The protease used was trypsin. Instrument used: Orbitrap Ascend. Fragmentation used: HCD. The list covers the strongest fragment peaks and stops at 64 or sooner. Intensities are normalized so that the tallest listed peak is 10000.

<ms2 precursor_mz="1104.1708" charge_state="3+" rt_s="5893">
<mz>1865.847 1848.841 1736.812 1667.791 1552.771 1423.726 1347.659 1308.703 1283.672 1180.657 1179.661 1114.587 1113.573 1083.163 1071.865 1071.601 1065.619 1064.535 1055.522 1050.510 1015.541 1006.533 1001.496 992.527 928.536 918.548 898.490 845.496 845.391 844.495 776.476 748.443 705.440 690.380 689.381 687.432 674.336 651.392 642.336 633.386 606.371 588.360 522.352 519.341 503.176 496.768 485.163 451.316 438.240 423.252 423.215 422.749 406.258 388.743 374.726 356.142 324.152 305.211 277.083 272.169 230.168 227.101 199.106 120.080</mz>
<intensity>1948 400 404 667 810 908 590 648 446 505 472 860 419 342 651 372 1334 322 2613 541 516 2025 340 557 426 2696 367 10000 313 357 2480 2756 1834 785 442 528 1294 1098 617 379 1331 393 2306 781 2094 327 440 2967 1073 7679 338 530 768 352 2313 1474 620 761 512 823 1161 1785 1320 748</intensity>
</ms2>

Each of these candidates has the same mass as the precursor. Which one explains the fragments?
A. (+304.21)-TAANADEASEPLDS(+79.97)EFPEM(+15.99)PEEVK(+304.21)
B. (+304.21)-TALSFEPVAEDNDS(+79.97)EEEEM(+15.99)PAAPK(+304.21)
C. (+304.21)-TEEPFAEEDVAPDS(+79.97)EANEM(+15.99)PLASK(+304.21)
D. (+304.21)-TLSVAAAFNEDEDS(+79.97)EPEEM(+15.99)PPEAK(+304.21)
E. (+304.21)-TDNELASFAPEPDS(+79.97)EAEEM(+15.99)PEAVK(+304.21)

The answer is D, (+304.21)-TLSVAAAFNEDEDS(+79.97)EPEEM(+15.99)PPEAK(+304.21). Totals of matched b and y ions: 2 for A, 2 for B, 2 for C, 23 for D and 2 for E.

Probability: 0.99
Matched peaks:
imm(F) 120.08
internal-EP-CO 199.11
internal-EP 227.10
internal-EM(+15.99) 277.08
intact tag 305.21
internal-PPE 324.15
internal-EPE 356.14
y4++ 374.73
b1 406.26
y5++ 423.25
y1 451.32
y6++ 496.77
internal-PEEM(+15.99) 503.18
b2 519.34
y2 522.35
b3-H2O 588.36
b3 606.37
y3-H2O 633.39
y9-CH4SO++ 642.34
y3 651.39
y9++ 674.34
b4-H2O 687.43
b4 705.44
y4 748.44
b5 776.48
y5 845.50
b7 918.55
y6-CH4SO 928.54
y6 992.53
b8 1065.62
b9 1179.66
b9 isotope 1180.66
y9-CH4SO 1283.67
b10 1308.70
y9 1347.66
b11 1423.73
b12 1552.77
b13 1667.79
b14-H3PO4 1736.81
b15-H3PO4 1865.85